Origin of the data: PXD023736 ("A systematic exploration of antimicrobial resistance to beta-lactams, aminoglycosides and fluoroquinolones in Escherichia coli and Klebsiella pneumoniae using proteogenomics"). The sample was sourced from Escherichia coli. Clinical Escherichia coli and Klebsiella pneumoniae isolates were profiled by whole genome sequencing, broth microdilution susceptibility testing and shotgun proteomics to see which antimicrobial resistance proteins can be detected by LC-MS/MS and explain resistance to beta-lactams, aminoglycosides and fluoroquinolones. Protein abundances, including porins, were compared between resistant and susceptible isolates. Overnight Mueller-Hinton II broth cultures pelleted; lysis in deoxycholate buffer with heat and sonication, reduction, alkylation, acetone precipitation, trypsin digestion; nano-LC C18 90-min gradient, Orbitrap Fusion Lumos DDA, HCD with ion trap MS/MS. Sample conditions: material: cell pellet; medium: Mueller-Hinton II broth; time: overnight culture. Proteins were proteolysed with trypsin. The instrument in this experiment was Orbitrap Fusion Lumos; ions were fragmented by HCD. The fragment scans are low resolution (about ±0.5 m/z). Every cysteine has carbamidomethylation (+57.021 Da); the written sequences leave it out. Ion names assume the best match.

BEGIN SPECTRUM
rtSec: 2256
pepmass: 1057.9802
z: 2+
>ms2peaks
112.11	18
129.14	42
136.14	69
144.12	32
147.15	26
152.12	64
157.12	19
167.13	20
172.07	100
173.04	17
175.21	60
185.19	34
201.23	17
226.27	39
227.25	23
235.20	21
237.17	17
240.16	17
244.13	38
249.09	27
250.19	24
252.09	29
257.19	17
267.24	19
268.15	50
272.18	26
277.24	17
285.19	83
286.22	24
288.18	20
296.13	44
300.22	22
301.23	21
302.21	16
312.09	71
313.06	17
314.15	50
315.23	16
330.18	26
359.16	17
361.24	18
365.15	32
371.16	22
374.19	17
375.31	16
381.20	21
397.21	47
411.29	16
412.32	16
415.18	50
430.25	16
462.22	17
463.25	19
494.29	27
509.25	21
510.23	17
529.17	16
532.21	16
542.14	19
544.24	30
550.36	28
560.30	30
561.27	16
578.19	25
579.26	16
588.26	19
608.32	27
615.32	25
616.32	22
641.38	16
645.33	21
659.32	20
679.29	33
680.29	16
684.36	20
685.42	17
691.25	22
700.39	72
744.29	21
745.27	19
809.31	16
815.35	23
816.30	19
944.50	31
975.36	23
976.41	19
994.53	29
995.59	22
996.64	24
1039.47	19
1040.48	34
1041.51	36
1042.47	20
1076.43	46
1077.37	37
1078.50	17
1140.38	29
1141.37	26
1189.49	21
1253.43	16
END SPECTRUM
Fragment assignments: 147.15 (y(1)) | 365.15 (y(3)) | 494.29 (y(4)) | 608.32 (y(5)) | 679.29 (y(6)) | 1039.47 (y(9)) | 1140.38 (y(10)) | 1253.43 (y(11)) | 172.07 (b(2)) | 285.19 (b(3)) | 1076.43 (b(10)) | 129.14 (y(1)-H2O) | 268.15 (b(3)-NH3) | 144.12 (a(2)) | 257.19 (a(3)) | 136.14 (imm. Y) | 680.29 (y(6) M+1) | 1077.37 (b(10) M+1) | 1141.37 (y(10) M+1)
Proposed sequence: NGLPSETYITCAEANEM[+15.9949]AK, 90%
Molecular formula: C87H139N23O34S2 | Theoretical neutral mass: 2113.9296 Da | Matched intensity: 26% | Cleavages seen: 10 of 18 | From protein: Uncharacterized protein YmgD (ymgD, P0AB46) | Protein positions: 26-44 | Order not fixed by the main ion series: N1-G2, P4-Y8, C11-E13, M17-A18